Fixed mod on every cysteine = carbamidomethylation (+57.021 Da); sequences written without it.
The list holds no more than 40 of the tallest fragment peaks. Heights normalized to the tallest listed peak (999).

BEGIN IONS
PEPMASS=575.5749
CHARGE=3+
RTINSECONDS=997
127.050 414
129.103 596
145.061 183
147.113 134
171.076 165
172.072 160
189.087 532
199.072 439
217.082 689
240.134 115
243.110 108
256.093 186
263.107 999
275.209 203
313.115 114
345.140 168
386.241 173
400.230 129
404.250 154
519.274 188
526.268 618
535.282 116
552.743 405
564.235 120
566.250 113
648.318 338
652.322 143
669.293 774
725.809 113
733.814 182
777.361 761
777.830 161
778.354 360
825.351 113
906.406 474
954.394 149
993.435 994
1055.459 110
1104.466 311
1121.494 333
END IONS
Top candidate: GGGSESEQSEEEDEKK (prob. 99%)
Modifications: none | Precursor mass error: +0.5 ppm | Share of listed intensity explained: 70% | Backbone bonds with an ion: 12 of 15 | Source protein: AP-3 complex subunit beta-2 (Ap3b2, Q9JME5) | Residues: 728-743
Identified fragments: internal-GS-H2O = 127.05 | y_1-H2O = 129.10 | internal-GS = 145.06 | y_1 = 147.11 | b_3 = 172.07 | internal-SE-CO = 189.09 | internal-SE-H2O = 199.07 | internal-SE = 217.08 | y_2 = 275.21 | internal-SEQ = 345.14 | y_3-H2O = 386.24 | y_3 = 404.25 | y_4 = 519.27 | y_9-NH3²⁺ = 552.74 | y_5 = 648.32 | y_11²⁺ = 669.29 | y_12²⁺ = 733.81 | y_6 = 777.36 | y_15-H2O²⁺ = 825.35 | y_7 = 906.41 | y_8 = 993.44 | y_9-NH3 = 1104.47 | y_9 = 1121.49

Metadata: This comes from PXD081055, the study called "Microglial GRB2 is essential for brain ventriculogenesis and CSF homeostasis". Organism of origin: Mus musculus. The study asks how loss of the adaptor protein GRB2 in microglia affects brain development and cerebrospinal fluid homeostasis. Whole brains from control (Grb2 fl/fl) mice and hydrocephalic mice with microglia-specific Grb2 deletion (Cx3cr1-Cre Grb2 fl/fl) were compared by label-free proteomics. Proteolytic enzyme: trypsin. Mass spectrometer: Q Exactive Plus. Fragmentation method: HCD.